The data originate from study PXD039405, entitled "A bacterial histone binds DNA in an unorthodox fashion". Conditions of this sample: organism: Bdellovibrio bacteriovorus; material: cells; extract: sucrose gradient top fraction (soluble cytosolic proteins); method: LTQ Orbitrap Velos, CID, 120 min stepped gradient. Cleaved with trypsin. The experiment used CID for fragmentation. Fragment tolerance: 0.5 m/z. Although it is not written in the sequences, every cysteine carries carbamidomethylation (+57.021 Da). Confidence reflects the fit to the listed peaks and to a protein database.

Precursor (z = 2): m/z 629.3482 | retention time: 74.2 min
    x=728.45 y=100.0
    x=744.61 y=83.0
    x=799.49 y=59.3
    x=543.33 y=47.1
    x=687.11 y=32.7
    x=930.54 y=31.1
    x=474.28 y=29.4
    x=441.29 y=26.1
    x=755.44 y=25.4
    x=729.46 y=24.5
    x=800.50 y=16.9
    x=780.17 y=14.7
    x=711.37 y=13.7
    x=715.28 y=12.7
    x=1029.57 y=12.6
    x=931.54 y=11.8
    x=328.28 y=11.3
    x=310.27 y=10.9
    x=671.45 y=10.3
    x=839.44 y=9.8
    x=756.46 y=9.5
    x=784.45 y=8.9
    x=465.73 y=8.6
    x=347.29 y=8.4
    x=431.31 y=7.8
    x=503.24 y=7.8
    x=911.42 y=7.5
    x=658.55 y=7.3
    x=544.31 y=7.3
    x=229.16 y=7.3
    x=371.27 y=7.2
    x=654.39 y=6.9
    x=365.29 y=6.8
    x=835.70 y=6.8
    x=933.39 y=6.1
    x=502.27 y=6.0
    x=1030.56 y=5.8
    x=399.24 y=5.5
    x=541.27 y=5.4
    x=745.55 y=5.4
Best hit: EVVMAGQPVTVK, probability 99%
Chemical formula: C55H96N14O17S | Calculated mass: 1256.6799 Da | Cleavages seen: 7 of 11 | Observed mass: 1256.682 Da | Residues the ladder does not order: E1-V2, P8-V9, T10-K12
Ion assignments: 347.29 y3 +TVK | 543.33 y5 +PV | 671.45 y6 +Q | 728.45 y7 +G | 799.49 y8 +A | 930.54 y9 +M | 465.73 y9^2+ | 1029.57 y10 +V | 328.28 b3 +EVV | 715.28 b7 | 911.42 b9 +PV | 654.39 y6-NH3 | 711.37 y7-NH3 | 310.27 b3-H2O | 441.29 b4-H2O | 431.31 a4 | 502.27 a5 | 784.45 a8 | 544.31 y5 M+1 | 729.46 y7 M+1 | 800.50 y8 M+1 | 931.54 y9 M+1 | 1030.56 y10 M+1